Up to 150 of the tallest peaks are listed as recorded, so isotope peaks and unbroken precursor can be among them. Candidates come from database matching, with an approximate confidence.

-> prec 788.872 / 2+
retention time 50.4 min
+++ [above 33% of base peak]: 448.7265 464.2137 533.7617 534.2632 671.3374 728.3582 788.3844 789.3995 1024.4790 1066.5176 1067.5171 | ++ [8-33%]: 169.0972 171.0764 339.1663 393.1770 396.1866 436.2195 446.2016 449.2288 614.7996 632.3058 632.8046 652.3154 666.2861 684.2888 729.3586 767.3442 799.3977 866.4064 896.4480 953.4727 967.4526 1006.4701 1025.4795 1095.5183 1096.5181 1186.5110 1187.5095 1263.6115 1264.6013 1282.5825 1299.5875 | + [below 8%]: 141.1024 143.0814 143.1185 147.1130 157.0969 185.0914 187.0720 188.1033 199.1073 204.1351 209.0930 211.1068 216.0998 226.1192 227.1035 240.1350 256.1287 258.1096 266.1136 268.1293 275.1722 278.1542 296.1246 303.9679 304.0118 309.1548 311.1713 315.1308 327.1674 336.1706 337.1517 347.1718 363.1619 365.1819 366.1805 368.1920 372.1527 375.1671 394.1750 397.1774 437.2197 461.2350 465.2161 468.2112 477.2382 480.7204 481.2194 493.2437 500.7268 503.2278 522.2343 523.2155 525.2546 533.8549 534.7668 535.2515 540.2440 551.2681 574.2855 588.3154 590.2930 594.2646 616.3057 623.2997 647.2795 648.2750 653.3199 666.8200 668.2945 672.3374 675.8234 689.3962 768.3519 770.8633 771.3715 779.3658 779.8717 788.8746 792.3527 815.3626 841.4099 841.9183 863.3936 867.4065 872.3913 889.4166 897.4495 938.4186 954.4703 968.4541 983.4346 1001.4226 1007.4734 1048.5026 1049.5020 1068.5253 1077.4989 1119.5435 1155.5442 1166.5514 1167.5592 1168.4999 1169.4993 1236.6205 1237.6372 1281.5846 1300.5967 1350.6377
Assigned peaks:
147.1130: y1
278.1542: y2
551.2681: y4
652.3154: y5
767.3442: y6
866.4064: y7
967.4526: y8
1024.4790: y9
1095.5183: y10
1166.5514: y11
1263.6115: y12
632.3058: y12++
1350.6377: y13
675.8234: y13++
227.1035: b2
1186.5110: b12
1299.5875: b13
1006.4701: y9-H2O
1077.4989: y10-H2O
623.2997: y12-H2O++
666.8200: y13-H2O++
209.0930: b2-H2O
296.1246: b3-H2O
393.1770: b4-H2O
464.2137: b5-H2O
535.2515: b6-H2O
1168.4999: b12-H2O
1281.5846: b13-H2O
199.1073: a2
788.8746: prec++
240.1350: internal-PAA
256.1287: internal-SPA
327.1674: internal-SPAA
375.1671: internal-TC(+57.02)I
465.2161: b5-H2O isotope
632.8046: y12++ isotope
653.3199: y5 isotope
768.3519: y6 isotope
867.4065: y7 isotope
968.4541: y8 isotope
1007.4734: y9-H2O isotope
1025.4795: y9 isotope
1096.5181: y10 isotope
1167.5592: y11 isotope
1169.4993: b12-H2O isotope
1187.5095: b12 isotope
1282.5825: b13-H2O isotope
1300.5967: b13 isotope
Ranking:
* EPSPAAGTVDTC(+57.02)IMK: confident
Modified residues: carbamidomethylation on C12; Molecular formula: C65H109N17O24S2; Share of listed intensity explained: 31%; Source protein: G-protein coupled receptor 37-like 1 (GPR37L1, Q17QD8); Species: Bos taurus; Order not fixed by the main ion series: E1-P2

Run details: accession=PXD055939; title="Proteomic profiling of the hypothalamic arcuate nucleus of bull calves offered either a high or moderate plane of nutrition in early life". Organism of origin: Bos taurus. The sample: material: hypothalamic arcuate nucleus. The digestion used trypsin. MS instrument: Q Exactive HF | fragmentation: HCD.